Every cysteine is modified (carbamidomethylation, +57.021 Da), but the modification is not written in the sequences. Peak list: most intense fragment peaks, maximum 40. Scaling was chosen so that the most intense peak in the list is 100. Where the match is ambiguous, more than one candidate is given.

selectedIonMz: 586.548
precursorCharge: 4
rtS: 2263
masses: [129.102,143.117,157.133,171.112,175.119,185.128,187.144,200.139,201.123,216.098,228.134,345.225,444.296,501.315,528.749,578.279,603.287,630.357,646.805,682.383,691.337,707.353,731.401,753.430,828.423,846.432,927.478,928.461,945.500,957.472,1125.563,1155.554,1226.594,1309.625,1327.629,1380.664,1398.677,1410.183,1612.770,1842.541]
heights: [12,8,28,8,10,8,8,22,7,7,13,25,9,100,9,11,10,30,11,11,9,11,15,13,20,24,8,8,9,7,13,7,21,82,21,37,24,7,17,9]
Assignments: 143.12 -> int(VA-CO), 171.11 -> int(VA), 175.12 -> y1+, 200.14 -> a2+, 228.13 -> b2+, 345.23 -> y3+, 444.30 -> y4+, 501.32 -> y5+, 528.75 -> b9++, 578.28 -> b10++, 630.36 -> y6+, 691.34 -> b13-NH3++, 707.35 -> b6+, 731.40 -> y7+, 828.42 -> y8-H2O+, 846.43 -> y8+, 927.48 -> y9-H2O+, 945.50 -> y9+, 1155.55 -> b10+, 1226.59 -> b11+, 1309.63 -> b12-H2O+, 1327.63 -> b12+, 1380.66 -> b13-H2O+, 1398.68 -> b13+, 1612.77 -> b15+
Sequence: NLQDVHPHDVATAVDTEGVAVR
Confidence in the match: 99%
Alternative assignments: none found
Protein: Probable cysteine desulfurase (csd, P63518)
Species: Staphylococcus aureus
Residues whose order the peaks leave open: N1-L2, Q3-H6, P7-D9, A20-V21

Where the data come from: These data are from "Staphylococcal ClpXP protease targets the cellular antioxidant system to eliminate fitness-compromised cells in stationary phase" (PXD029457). The origin of the sample is Staphylococcus aureus. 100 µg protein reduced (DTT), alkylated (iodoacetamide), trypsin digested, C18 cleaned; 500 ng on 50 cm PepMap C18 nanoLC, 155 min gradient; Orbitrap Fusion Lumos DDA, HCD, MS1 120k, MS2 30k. Enzyme used for proteolysis: trypsin. Analysis was carried out on Orbitrap Fusion Lumos.